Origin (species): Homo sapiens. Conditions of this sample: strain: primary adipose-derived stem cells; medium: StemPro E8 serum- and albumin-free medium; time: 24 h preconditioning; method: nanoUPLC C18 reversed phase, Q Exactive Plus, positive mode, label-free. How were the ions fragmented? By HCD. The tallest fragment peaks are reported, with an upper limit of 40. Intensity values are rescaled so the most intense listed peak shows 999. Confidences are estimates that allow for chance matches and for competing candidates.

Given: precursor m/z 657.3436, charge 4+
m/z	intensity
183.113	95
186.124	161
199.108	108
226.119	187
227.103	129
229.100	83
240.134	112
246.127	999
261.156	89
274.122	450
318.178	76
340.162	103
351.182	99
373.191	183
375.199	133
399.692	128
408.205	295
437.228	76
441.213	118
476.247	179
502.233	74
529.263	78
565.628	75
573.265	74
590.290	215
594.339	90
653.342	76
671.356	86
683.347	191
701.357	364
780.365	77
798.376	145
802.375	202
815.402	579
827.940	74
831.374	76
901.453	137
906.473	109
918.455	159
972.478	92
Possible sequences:
- C(+57.02)LVEKGDVAFVKHQTVPQNTGGKN (near certain, 99%)
PTMs: carbamidomethylation on C1; Monoisotopic mass: 2625.3333 Da; Cleavages seen: 12 of 23; From protein: Serotransferrin (TF, P02787); Protein positions: 542-565; Measured neutral mass: 2625.345 Da
Peak assignments: 246.13: a2; 815.40: y8; 274.12: b2; 408.21: y8++; 590.29: y6; 802.38: b7; 226.12: internal-PQ; 373.19: b3; 476.25: y5; 186.12: internal-KG; 798.38: y8-NH3; 901.45: b8; 375.20: y4; 399.69: y8-NH3++; 441.21: internal-PQNT; 906.47: b16++; 340.16: internal-PQN; 972.48: b9; 261.16: y2; 318.18: y3; 827.94: y15++; 502.23: b4; 573.27: y6-NH3